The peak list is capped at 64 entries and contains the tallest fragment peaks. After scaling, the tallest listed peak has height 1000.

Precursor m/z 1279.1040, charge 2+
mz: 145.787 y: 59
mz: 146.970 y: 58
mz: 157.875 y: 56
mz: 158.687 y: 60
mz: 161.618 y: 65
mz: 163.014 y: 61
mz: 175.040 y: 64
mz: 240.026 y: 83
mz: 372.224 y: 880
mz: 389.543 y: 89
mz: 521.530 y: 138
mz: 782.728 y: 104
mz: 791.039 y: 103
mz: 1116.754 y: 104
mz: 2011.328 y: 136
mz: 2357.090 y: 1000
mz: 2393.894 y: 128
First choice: LSPGNSGSYSSGGSSASASGSSVTIPQK
Match confidence: 0.60
Lower-ranked matches: another sequence or form (prob. 0.40)
Neutral mass: 2556.193 Da
Annotation:
372.224  y3
2357.090  y26

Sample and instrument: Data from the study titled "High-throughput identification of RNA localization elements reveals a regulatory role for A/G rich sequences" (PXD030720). The specimen is from Mus musculus. Conditions of this sample: material: RNA pull-down eluate from differentiated neuronal cell lysate; extract: desthiobiotinylated RNA affinity purification. Digestion: trypsin. Instrument | Q Exactive HF. Processing: isotope clusters collapsed and converted to charge 1; other peaks left as measured.